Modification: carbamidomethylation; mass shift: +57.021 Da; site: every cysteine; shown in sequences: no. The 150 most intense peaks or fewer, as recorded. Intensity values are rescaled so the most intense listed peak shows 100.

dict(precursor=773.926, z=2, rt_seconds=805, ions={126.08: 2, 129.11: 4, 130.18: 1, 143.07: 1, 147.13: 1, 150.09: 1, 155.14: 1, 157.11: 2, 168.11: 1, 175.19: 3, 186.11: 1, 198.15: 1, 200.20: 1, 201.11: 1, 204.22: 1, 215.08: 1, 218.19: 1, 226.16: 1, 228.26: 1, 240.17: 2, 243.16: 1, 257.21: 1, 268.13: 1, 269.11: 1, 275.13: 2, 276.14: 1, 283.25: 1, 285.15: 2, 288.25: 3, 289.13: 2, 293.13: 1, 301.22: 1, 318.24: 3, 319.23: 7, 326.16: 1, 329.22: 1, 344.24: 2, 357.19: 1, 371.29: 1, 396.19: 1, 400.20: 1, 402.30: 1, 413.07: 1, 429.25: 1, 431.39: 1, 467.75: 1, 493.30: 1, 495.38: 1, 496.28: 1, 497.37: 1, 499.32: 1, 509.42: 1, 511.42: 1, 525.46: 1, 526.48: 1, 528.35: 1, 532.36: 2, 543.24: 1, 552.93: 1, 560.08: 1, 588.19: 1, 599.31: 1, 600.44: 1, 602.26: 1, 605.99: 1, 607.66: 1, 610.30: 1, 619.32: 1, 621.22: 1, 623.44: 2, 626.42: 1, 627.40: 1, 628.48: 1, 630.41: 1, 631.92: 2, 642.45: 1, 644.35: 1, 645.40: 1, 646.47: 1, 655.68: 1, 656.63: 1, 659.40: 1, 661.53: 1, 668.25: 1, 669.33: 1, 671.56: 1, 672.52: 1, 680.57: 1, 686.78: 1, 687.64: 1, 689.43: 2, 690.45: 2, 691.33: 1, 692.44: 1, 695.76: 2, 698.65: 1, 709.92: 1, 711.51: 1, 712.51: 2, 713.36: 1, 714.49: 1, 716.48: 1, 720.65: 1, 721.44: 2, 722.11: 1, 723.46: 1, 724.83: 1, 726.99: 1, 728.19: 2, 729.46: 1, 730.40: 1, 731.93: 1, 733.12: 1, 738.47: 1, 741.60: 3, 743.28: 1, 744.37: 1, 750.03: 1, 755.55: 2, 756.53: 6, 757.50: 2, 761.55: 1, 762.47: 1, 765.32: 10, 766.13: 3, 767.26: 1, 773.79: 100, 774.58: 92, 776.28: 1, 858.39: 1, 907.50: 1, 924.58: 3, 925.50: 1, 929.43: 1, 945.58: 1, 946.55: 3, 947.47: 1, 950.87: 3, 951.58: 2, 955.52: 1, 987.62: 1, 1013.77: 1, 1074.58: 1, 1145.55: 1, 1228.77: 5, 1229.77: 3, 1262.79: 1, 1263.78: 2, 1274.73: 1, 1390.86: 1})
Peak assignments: 175.19 (y1 +R) | 319.23 (y3 +GS) | 602.26 (y6 +PAD) | 730.40 (y7 +Q) | 924.58 (y9 +PP) | 1262.79 (y12 +PIK) | 631.92 (y12 2+) | 1390.86 (y13 +Q) | 285.15 (b2 +RQ) | 495.38 (b4 +PI) | 623.44 (b5 +K) | 720.65 (b6 +P) | 945.58 (b8 +PQ) | 1228.77 (b11 +PAD) | 301.22 (y3-H2O) | 907.50 (y9-NH3) | 268.13 (b2-NH3) | 129.11 (a1) | 257.21 (a2) | 765.32 (precursor-H2O 2+) | 925.50 (y9 13C) | 1229.77 (b11 13C)
Peptide matches:
1. RQPIKPPQPADGSR (99%)
Molecular formula: C66H111N23O20 | Intensity explained: 13% | Cleavages seen: 9 of 13 | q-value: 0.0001 | Measured neutral mass: 1545.837 Da

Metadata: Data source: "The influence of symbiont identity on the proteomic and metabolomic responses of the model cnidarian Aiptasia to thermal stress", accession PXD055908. Sample from Exaiptasia diaphana. Sample details: material: host tissue fraction (symbionts removed). For digestion, trypsin was used. Note that the data were acquired on Orbitrap Fusion Lumos with HCD fragmentation. Expect fragment mass errors of up to 0.5 m/z.